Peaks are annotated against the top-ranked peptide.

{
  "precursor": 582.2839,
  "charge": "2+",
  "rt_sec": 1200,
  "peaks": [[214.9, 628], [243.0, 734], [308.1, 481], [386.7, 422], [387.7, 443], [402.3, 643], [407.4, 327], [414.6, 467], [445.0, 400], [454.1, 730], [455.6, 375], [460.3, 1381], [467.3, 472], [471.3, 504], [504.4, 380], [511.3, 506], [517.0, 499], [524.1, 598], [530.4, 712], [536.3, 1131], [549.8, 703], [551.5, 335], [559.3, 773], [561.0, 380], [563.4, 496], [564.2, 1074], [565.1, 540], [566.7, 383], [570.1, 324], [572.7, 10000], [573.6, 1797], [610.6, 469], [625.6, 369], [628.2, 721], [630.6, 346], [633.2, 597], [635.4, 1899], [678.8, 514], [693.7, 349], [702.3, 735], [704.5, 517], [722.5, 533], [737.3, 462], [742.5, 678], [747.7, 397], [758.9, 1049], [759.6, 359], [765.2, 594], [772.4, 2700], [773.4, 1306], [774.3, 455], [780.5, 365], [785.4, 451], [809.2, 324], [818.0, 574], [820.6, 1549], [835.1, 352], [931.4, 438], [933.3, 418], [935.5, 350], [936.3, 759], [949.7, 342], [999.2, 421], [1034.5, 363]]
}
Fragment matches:
m/z 407.4: y3 +EMK
m/z 536.3: y4 +E
m/z 635.4: y5 +V
m/z 820.6: y7 +GQ
m/z 1034.5: y9 +TL
m/z 511.3: b5-18
Candidate sequences:
1. ETLGQVEEMK, very high, 99%
Modifications: none; Elemental formula: C48H82N12O19S; Precursor mass error: -0.6 ppm; Intensity explained: 11%; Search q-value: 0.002; From protein: Serine--tRNA ligase (serS, A0A1F2PEJ6); Location: 38-47; Organism: Acetobacterium wieringae; Order taken from the database: T2-L3, G4-Q5, E8-K10

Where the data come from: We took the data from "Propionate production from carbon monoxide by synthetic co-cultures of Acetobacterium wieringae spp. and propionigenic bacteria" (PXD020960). Organisms in this study: Acetobacterium wieringae and Anaerotignum neopropionicum DSM 3847. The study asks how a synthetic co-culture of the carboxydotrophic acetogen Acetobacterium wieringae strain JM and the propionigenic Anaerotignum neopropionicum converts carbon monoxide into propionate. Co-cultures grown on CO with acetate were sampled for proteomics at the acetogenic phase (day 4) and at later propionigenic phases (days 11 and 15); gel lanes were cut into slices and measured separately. Experimental condition: strain: Acetobacterium wieringae strain JM + Anaerotignum neopropionicum DSM 3847; material: cell pellet; treatment: carbon monoxide with 20 mM acetate; medium: basal medium with 1 mM formate, 0.1 g/L yeast extract, 20 mM acetate, CO/N2/CO2 (50:30:20) headspace; time: day 4; extract: SDS lysate, in-gel trypsin digest; fraction: gel slice 2. Proteins were proteolysed with trypsin. How were the spectra acquired? On LTQ Orbitrap, using CID. Low-resolution MS/MS; allow 0.5 m/z on fragment masses.